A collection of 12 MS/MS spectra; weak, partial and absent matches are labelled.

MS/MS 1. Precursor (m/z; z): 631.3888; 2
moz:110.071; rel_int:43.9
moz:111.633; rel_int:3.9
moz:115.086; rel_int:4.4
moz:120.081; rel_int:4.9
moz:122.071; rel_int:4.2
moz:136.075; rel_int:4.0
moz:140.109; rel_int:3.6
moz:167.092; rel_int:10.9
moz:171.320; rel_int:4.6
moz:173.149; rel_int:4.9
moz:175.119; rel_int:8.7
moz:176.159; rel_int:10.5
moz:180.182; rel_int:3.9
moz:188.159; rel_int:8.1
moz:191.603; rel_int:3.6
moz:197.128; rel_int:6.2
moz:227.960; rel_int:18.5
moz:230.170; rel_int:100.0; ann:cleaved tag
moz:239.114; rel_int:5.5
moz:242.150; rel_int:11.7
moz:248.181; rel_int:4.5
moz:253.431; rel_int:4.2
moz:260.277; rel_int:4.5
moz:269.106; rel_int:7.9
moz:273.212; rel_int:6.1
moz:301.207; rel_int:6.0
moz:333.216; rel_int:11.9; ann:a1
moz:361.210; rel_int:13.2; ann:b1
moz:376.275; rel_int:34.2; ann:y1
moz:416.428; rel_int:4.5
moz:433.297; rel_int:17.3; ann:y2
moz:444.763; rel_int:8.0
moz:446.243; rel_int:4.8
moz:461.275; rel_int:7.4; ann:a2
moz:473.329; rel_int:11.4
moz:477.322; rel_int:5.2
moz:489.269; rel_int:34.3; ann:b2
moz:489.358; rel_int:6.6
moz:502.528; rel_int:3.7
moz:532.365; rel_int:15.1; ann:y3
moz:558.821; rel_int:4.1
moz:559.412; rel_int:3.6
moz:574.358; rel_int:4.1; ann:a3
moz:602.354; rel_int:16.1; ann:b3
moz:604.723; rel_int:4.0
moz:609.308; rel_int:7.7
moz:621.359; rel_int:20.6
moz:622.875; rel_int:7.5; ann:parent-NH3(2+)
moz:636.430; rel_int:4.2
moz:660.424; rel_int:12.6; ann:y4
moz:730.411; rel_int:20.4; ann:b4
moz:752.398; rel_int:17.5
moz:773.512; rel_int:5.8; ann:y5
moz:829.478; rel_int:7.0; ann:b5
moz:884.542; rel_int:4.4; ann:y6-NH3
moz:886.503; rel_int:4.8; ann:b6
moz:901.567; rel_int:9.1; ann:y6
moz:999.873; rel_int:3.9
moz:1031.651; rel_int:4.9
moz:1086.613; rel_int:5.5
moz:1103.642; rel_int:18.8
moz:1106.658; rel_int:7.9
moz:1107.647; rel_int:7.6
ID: [TMT6plex]-MQIQVGK[TMT6plex]
Certainty: very high
Next best: nothing close

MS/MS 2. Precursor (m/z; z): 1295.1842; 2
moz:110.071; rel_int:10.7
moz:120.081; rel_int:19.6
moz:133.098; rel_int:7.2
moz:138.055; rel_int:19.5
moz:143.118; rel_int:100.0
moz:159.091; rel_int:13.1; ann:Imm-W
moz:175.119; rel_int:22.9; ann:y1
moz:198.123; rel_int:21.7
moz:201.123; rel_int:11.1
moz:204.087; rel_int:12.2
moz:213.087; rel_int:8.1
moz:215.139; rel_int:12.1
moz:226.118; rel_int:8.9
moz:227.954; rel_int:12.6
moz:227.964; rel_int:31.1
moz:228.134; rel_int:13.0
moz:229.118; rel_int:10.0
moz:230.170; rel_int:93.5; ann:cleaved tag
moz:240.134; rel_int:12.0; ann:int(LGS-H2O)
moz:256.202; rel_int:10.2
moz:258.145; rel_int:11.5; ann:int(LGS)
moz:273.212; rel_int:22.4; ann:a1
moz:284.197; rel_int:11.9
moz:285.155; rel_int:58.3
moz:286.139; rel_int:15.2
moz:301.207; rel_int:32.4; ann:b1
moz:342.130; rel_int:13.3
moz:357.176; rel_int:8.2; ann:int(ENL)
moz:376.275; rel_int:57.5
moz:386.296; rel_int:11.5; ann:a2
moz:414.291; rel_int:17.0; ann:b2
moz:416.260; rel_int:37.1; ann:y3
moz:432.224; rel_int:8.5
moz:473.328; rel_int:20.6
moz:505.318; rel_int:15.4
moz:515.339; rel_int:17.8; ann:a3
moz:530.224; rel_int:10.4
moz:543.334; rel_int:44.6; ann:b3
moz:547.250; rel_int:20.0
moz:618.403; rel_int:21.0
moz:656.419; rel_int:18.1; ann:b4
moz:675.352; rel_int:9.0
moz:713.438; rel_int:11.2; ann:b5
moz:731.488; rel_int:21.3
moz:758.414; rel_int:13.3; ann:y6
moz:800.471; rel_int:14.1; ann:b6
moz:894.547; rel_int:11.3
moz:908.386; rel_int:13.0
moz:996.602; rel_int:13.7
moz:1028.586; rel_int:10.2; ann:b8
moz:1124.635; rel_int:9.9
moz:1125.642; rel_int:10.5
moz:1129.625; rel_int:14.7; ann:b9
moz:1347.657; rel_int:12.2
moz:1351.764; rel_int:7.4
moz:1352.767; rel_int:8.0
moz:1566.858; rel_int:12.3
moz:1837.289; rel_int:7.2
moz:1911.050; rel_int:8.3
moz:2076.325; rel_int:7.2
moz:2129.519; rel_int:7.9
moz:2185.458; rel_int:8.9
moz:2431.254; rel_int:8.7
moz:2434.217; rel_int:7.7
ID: [TMT6plex]-ALELGSVETLIC[Carbamidomethyl]WENLDIQR via the M+1 peak
Certainty: very high
Next best: nothing close
Protein: Eukaryotic peptide chain release factor subunit 1 (eRF1, Q9VPH7)

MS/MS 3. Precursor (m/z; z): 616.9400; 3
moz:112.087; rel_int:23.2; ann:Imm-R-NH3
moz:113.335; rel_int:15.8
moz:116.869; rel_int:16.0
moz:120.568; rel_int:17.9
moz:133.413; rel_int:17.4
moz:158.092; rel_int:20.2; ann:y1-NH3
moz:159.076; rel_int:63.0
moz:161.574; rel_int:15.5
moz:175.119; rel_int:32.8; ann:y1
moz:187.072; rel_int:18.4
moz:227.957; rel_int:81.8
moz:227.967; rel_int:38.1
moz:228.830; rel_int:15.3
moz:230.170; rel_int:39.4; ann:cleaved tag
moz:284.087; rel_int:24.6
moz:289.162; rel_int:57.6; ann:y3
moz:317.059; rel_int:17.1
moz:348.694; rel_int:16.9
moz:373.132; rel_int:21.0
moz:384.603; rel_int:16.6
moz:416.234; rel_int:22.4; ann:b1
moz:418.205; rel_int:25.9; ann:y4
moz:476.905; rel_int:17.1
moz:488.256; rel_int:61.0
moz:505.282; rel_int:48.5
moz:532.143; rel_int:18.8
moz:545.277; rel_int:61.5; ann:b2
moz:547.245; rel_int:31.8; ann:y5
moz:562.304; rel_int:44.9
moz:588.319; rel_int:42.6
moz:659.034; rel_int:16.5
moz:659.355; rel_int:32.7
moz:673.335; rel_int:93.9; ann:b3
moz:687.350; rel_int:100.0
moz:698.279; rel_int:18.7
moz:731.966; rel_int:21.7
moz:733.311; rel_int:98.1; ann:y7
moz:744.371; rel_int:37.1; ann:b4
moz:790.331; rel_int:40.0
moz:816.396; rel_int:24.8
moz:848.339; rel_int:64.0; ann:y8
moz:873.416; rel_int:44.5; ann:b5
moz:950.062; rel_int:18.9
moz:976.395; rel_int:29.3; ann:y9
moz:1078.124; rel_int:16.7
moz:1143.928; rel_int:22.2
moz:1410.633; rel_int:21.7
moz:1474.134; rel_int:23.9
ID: [TMT6plex]-E[Carbamidomethyl]EQAEQDGEEEGGR
Certainty: moderate
Next best: nothing close

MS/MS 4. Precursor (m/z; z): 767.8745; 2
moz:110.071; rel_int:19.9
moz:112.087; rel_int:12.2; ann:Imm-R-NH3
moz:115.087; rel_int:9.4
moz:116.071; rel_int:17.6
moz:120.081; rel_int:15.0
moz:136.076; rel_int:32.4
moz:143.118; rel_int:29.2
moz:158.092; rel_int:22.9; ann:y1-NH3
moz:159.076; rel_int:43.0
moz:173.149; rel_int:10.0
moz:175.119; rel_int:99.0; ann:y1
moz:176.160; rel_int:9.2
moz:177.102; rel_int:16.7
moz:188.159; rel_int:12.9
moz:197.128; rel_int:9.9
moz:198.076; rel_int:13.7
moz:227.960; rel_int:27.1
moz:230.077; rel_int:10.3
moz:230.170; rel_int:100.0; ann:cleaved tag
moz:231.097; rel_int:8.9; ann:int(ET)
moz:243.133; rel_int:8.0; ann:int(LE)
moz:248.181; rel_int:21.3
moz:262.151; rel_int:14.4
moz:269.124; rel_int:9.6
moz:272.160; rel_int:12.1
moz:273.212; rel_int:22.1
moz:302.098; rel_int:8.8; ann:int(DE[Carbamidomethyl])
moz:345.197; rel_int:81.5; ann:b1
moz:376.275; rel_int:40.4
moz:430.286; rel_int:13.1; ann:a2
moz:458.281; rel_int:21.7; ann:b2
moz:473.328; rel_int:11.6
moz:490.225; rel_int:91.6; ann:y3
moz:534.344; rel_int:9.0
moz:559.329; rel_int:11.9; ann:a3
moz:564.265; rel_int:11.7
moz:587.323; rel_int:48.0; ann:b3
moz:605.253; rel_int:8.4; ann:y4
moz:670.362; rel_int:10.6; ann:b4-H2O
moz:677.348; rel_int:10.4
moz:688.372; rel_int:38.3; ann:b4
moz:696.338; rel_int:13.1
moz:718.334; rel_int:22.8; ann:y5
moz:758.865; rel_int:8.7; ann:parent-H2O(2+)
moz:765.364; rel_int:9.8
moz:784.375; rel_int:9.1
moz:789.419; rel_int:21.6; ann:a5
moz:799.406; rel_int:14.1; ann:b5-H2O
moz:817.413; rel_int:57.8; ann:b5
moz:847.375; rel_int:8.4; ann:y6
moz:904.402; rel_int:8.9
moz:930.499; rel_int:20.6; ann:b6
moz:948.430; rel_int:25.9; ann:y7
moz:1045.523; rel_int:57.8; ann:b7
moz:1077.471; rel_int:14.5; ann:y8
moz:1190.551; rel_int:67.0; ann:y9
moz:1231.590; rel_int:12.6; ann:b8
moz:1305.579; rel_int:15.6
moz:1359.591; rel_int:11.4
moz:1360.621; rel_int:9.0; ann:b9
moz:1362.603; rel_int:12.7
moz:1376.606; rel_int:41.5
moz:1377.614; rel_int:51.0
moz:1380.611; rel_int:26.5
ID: [TMT6plex]-DLETELDE[Carbamidomethyl]ER
Certainty: moderate
Next best: [TMT6plex]-DLETELDEE[Carbamidomethyl]R (very low)
Same sequence; the site is what is uncertain.
Protein: Myosin heavy chain, non-muscle (zip, Q99323)

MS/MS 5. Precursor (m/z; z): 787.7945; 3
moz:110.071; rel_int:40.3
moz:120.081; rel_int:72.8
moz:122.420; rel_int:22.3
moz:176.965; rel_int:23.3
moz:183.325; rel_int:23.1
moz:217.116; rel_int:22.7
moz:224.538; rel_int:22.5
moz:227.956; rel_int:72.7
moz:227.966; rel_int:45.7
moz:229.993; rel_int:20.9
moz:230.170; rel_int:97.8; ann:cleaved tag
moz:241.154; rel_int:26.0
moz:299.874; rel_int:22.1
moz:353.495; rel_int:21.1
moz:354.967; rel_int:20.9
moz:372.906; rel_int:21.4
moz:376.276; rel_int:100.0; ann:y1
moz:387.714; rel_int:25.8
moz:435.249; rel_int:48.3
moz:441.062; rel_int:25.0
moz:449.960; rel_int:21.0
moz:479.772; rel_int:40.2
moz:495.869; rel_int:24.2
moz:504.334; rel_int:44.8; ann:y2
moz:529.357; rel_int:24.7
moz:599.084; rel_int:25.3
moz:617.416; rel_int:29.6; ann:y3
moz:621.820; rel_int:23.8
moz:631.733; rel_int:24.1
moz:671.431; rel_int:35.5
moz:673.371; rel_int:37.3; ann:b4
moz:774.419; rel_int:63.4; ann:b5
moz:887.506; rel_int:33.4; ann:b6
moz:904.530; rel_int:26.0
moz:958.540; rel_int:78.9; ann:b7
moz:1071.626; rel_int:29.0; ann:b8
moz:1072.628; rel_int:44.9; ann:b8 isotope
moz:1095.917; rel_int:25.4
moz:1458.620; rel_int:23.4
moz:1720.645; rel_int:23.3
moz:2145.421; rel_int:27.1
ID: [TMT6plex]-ISENTIAIISTELEIQK[TMT6plex] via the M+1 peak
Certainty: very high
Next best: nothing close
Protein: Poly [ADP-ribose] polymerase (Parp, P35875)

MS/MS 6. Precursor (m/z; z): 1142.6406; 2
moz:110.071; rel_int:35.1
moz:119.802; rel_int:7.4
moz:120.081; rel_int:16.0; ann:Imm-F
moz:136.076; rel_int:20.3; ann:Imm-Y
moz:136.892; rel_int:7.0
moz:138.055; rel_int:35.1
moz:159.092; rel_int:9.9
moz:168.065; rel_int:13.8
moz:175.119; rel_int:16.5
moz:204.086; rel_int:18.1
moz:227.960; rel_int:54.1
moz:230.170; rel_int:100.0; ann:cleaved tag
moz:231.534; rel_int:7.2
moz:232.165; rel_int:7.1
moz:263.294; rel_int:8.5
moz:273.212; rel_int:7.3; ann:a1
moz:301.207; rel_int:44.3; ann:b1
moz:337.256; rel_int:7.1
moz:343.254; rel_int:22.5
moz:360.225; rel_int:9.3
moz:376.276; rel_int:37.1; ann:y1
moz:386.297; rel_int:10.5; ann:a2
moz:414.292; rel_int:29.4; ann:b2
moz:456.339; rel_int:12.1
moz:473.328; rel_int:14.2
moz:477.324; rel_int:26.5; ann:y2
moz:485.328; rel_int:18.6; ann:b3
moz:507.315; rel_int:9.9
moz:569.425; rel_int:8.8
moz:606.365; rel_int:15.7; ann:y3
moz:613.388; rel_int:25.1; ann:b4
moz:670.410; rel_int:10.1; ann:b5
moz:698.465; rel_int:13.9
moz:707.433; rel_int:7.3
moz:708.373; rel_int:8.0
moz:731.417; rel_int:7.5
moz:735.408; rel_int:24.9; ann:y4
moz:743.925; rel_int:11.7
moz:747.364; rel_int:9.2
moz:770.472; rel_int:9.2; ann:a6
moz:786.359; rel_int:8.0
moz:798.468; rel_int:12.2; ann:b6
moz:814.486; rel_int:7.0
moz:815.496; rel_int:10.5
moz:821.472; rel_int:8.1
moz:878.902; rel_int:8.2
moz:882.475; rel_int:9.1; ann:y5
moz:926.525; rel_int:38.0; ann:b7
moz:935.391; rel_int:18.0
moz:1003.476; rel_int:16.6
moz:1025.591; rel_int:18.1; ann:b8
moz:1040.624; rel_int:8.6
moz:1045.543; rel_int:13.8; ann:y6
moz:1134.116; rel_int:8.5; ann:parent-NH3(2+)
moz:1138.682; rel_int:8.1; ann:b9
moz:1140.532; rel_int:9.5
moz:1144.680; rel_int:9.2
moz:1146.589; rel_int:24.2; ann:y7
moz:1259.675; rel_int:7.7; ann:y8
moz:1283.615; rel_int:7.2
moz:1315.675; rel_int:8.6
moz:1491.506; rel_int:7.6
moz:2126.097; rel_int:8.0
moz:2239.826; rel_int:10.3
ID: [TMT6plex]-ALAQGQQVLTYFEETK[TMT6plex]
Certainty: high
Next best: nothing close
Protein: LD21924p (Dmel\CG9300, Q9VW10)

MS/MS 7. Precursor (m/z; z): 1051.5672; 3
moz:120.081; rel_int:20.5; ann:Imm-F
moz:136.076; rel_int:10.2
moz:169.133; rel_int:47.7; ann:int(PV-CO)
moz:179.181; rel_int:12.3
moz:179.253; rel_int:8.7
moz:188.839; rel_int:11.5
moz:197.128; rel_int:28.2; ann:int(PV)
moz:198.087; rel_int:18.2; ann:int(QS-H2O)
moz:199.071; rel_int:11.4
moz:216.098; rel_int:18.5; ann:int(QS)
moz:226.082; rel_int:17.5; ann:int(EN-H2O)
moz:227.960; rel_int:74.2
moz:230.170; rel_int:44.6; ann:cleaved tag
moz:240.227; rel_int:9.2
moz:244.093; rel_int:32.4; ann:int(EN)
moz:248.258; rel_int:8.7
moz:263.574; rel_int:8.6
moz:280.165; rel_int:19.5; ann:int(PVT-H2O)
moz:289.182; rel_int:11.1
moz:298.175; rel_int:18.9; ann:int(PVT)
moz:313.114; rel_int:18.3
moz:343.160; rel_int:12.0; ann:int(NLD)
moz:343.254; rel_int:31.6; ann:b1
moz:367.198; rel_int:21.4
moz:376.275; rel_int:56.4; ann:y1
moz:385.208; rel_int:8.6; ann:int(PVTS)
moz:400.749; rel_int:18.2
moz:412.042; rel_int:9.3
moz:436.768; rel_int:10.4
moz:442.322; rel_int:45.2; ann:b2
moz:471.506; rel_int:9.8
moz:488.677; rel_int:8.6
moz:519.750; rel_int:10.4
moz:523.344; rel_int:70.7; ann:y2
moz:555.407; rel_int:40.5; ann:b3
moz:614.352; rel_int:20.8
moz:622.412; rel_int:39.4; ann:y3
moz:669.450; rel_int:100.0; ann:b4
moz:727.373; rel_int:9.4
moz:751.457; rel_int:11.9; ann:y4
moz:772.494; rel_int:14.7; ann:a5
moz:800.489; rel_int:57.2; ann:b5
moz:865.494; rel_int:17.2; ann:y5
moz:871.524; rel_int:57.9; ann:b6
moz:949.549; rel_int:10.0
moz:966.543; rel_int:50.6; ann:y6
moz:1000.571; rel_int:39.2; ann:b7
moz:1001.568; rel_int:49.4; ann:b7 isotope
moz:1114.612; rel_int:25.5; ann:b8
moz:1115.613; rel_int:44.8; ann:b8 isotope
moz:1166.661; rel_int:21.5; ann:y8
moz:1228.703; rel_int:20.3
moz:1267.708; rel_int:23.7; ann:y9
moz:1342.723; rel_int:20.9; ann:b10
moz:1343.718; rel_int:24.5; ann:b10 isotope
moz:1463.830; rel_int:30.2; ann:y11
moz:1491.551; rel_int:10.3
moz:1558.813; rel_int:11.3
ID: [TMT6plex]-LVLNMAENLDQSMPVTSITNEVFK[TMT6plex] via the M+1 peak
Certainty: very high
Next best: nothing close
Protein: Cytokine-like nuclear factor N-PAC (Ndf, Q8T079)

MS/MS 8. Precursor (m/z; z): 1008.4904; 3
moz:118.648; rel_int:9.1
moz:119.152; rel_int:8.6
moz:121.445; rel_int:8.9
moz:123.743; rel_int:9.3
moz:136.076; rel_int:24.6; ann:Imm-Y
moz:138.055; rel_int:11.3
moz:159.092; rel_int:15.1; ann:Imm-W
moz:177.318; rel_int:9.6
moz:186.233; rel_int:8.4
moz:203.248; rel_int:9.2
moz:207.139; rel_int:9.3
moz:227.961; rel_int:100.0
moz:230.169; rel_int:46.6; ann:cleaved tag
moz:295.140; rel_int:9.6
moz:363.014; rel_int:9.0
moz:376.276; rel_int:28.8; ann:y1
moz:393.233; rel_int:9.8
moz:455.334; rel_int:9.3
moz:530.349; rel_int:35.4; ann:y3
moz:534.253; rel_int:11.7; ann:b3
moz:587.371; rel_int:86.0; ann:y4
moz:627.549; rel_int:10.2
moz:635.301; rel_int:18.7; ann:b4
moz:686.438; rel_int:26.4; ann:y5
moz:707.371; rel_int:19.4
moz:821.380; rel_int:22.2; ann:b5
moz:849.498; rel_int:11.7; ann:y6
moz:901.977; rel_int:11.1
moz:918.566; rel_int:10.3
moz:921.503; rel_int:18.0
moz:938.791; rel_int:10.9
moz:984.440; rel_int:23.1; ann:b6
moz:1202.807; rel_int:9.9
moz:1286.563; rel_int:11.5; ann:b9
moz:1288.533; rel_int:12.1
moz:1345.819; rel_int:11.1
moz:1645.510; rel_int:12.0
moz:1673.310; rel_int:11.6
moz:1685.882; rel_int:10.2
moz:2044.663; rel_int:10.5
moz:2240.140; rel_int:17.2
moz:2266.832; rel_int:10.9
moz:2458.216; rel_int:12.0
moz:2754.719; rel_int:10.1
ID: [TMT6plex]-C[Carbamidomethyl]GSTWYTNSWGTDQTAQYVGPGK[TMT6plex] via the M+1 peak
Certainty: high
Next best: nothing close

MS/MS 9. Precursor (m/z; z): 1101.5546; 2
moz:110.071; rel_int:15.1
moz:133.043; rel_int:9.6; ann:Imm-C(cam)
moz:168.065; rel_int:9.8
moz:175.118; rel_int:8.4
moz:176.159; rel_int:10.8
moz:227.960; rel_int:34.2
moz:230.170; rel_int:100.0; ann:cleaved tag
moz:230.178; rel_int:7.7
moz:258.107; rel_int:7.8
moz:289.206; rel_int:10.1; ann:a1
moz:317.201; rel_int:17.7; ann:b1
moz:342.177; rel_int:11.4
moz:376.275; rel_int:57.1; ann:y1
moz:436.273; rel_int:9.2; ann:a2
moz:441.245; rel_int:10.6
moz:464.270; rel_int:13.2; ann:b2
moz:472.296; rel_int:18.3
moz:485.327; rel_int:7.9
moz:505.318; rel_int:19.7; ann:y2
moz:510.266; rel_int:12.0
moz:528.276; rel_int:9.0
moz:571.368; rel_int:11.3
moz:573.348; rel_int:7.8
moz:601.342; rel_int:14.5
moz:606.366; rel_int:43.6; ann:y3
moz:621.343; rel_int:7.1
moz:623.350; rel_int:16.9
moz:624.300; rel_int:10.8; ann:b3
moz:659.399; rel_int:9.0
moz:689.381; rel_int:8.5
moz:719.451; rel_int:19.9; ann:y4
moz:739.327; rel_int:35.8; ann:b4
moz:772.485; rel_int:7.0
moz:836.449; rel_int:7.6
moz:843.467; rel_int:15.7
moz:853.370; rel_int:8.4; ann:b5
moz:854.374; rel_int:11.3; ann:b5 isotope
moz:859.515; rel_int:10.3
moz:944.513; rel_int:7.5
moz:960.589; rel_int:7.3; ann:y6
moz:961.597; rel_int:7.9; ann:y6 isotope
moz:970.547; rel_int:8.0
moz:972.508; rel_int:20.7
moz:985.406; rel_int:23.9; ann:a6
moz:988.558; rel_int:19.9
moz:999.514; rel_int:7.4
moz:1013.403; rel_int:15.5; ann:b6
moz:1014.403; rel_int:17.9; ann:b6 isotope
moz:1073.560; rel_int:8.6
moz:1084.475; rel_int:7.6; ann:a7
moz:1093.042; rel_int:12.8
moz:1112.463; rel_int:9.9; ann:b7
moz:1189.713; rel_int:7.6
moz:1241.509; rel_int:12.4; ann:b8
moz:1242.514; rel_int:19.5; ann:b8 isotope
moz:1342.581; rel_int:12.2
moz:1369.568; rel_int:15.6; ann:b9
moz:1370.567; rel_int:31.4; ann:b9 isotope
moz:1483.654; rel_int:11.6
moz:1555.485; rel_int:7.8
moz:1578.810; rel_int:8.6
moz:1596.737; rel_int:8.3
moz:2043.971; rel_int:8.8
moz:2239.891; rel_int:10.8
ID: [TMT6plex]-SFC[Carbamidomethyl]DNC[Carbamidomethyl]VEQIITEK[TMT6plex] via the M+1 peak
Certainty: very high
Next best: nothing close

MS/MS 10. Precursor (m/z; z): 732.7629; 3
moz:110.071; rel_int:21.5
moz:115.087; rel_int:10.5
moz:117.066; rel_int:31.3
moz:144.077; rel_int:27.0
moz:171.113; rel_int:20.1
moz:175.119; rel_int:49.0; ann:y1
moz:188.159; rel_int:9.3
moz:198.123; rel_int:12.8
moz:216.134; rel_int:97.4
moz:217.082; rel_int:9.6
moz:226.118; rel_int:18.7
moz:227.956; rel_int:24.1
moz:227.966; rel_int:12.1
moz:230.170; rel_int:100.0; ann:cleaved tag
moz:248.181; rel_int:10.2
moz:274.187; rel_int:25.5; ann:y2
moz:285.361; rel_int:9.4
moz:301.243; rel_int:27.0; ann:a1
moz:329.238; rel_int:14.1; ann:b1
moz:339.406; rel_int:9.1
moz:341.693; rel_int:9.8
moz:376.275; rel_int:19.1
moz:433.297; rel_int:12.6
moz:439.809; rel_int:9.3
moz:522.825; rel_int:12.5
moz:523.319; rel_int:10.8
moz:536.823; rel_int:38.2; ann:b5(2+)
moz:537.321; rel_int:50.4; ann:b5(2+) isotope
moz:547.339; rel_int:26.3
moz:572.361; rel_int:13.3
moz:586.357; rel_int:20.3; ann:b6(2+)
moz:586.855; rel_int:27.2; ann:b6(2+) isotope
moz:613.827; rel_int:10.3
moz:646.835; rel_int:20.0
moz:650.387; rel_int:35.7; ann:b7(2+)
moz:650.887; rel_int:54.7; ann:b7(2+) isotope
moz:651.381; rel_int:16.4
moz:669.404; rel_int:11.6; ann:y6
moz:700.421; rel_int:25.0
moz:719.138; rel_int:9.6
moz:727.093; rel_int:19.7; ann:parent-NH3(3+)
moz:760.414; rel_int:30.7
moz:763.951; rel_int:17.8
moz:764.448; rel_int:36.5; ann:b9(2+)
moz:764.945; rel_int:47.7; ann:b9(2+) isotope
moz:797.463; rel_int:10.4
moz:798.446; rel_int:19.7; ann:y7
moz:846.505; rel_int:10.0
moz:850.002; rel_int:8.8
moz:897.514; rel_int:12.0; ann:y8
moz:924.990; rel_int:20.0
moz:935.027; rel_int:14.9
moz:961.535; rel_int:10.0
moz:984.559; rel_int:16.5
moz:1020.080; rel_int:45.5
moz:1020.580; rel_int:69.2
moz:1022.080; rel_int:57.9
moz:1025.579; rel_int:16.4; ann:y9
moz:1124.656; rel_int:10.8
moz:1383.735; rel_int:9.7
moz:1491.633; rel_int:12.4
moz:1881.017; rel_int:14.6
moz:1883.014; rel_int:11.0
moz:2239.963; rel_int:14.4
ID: [TMT6plex]-VQK[TMT6plex]EEVQVQ[Deamidated]LGPQVR
Certainty: high
Next best: [TMT6plex]-VQK[TMT6plex]EEVQVQLGPQ[Deamidated]VR (very low)
Same sequence; the site is what is uncertain.
Protein: Small ribosomal subunit protein uS11A (RpS14a, C0HKA0)

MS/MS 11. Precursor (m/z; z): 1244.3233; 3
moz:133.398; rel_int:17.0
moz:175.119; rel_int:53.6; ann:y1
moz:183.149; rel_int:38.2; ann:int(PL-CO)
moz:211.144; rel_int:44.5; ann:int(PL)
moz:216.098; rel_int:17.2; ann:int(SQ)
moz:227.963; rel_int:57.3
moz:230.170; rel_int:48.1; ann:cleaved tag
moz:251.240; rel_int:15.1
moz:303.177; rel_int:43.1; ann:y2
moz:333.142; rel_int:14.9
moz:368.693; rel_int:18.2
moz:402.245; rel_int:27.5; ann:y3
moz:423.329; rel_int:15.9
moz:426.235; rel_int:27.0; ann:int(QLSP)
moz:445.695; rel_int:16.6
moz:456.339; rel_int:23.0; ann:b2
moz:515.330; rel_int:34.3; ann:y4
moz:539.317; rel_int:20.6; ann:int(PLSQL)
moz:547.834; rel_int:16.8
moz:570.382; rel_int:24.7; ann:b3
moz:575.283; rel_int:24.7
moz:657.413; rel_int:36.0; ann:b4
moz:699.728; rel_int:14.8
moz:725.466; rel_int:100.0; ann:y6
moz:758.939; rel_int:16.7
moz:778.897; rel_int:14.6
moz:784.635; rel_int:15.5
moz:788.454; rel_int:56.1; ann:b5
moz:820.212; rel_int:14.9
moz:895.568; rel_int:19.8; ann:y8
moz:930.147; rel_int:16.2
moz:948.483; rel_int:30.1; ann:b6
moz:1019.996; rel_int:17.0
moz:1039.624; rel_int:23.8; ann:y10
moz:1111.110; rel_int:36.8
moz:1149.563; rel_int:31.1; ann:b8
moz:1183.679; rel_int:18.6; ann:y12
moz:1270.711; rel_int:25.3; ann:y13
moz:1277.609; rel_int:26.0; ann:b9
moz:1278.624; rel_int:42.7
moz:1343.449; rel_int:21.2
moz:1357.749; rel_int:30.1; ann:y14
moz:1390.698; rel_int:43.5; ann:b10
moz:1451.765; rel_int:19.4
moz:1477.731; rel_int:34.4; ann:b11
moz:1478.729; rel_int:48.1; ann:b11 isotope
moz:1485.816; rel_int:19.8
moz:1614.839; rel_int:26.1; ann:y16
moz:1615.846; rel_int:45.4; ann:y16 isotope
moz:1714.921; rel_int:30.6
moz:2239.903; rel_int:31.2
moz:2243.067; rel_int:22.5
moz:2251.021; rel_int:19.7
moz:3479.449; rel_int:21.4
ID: [TMT6plex]-LINSMC[Carbamidomethyl]NSQLSPLSQLVEQSSGSGSGLPLLVQR via the M+2 peak
Certainty: very high
Next best: nothing close

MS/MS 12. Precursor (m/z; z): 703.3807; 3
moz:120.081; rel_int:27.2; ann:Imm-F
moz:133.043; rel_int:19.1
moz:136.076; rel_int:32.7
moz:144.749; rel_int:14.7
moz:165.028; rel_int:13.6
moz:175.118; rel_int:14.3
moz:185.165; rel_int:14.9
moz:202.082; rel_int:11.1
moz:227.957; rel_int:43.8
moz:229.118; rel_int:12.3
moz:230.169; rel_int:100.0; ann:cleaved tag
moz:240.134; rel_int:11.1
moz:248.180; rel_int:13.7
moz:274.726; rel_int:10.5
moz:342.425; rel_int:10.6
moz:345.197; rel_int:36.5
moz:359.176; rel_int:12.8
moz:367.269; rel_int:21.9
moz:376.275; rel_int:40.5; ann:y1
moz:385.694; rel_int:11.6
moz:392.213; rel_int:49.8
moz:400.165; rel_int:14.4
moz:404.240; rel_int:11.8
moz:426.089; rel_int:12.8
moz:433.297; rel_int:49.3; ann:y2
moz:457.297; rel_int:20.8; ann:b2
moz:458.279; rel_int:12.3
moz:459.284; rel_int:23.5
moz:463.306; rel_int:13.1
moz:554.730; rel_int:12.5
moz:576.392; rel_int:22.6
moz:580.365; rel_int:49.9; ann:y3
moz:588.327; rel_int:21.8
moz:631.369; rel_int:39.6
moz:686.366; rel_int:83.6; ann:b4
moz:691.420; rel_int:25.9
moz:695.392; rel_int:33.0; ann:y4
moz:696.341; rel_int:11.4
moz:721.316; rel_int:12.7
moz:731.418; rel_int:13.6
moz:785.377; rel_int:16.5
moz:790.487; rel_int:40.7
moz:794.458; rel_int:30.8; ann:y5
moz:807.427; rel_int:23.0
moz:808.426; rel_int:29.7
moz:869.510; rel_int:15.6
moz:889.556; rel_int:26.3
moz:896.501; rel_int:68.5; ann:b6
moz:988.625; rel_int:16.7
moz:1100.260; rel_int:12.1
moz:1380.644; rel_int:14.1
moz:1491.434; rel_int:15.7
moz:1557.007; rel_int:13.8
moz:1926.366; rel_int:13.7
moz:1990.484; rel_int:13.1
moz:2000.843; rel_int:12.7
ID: [TMT6plex]-QVNDPLMASQVDFGK[TMT6plex] via the M+1 peak
Certainty: very high
Next best: nothing close
Protein: Probable ATP-dependent RNA helicase DDX56 (Ddx56, Q9VRI0)

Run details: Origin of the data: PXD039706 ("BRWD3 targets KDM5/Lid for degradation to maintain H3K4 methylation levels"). The sample is from Drosophila melanogaster. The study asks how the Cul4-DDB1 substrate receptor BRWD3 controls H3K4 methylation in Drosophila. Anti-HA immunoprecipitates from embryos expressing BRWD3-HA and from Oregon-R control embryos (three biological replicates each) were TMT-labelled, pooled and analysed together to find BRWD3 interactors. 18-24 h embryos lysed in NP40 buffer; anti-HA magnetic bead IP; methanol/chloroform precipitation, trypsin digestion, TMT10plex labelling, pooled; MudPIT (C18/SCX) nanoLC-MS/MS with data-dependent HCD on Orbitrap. Cleavage enzyme: trypsin. Instrument: Orbitrap Fusion (fragmentation by HCD).